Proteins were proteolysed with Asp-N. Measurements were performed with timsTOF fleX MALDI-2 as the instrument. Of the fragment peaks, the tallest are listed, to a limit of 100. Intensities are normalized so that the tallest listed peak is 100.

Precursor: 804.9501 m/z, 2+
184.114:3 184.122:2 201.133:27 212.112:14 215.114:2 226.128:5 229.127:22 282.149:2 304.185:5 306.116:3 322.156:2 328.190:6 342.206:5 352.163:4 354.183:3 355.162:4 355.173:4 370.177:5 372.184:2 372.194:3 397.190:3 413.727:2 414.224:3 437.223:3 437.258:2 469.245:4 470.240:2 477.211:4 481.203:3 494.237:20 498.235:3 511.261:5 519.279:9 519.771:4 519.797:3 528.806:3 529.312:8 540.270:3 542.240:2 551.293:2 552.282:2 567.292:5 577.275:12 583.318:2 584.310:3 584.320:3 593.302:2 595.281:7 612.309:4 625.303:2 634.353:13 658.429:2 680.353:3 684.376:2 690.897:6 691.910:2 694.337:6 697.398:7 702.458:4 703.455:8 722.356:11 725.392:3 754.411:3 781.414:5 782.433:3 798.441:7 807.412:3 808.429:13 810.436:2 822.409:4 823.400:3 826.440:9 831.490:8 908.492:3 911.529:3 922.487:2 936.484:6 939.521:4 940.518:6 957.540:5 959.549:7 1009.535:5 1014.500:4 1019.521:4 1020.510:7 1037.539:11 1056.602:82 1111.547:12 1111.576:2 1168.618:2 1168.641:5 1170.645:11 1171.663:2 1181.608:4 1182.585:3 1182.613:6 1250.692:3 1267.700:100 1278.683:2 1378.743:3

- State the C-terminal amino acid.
  V, that is, valine.

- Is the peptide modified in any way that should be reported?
  No modifications to list.

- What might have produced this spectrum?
    DIIPNPQERTLTLV: near certain, 99%

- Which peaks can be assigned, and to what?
  y11 at 1267.700, y9 at 1056.602, y11²⁺ at 634.353, y10 at 1170.645, internal PNPQER at 722.356, y7 at 831.490, y8 at 959.549, y12²⁺ at 690.897, internal PQER at 511.261, b3 at 342.206, internal PQERT at 612.309, y6 at 702.458, internal PQE at 355.162, internal PQERTL at 725.392, y9²⁺ at 528.806, y9-H2O²⁺ at 519.797, b12 at 1378.743

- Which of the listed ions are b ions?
  b3 and b12.

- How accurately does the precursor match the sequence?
  Error in ppm: -1.6 (calculated m/z 804.9514).

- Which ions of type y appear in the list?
  y6, y7, y8, y9, y10, y11 and y12.

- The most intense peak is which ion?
  Identity of m/z 1267.700: y11 - the last 11 residues (PNPQERTLTLV), charge 1+.